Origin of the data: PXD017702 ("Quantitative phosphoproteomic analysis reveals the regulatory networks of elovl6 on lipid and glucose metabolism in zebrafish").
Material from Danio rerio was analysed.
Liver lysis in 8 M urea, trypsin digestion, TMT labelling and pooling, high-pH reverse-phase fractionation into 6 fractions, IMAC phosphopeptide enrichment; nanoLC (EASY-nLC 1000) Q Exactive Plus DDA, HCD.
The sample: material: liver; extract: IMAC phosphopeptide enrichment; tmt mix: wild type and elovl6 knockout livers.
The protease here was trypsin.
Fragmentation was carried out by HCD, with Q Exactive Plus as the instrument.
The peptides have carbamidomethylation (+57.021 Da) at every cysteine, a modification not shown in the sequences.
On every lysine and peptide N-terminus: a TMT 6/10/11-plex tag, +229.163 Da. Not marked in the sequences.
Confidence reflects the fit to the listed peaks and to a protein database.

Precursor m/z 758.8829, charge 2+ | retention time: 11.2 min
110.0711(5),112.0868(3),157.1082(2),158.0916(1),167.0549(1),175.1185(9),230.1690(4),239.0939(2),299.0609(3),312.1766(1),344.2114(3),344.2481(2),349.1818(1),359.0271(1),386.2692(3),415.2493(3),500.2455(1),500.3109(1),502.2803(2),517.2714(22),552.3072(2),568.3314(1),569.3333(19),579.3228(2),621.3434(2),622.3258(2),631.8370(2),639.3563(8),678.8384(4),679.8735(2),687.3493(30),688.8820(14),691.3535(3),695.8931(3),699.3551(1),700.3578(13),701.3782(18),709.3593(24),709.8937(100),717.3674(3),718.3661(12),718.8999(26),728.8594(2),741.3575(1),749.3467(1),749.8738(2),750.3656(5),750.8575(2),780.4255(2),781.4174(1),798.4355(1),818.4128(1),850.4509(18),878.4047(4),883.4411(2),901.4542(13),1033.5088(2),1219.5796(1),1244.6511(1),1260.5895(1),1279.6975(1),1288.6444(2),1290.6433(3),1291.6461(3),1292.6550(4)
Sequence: RNS(+79.97)PNPPAAQR
Conf.: almost certain, 99%
PTMs: phosphorylation on S3
Formula: C57[13C]4H103N21[15N]O21P
Calculated monoisotopic mass: 1515.7510 Da
Intensity explained: 42%
Organism: Danio rerio
Residues the ladder does not order: P4-N5, P6-Q10
Peak identities:
* 112.0868 = R-NH3 immonium
* 157.1082 = y(1)-H2O
* 158.0916 = y(1)-NH3
* 175.1185 = y(1)
* 230.1690 = intact tag
* 386.2692 = b(1)
* 500.3109 = b(2)
* 569.3333 = b(3)-H3PO4
* 622.3258 = y(6)-NH3
* 639.3563 = y(6)
* 709.8937 = precursor-H3PO4^2
* 749.8738 = precursor-H2O^2
* 750.3656 = precursor-NH3^2
* 780.4255 = b(5)-H3PO4
* 850.4509 = y(8)
* 878.4047 = b(5)
* 1033.5088 = y(10)-H3PO4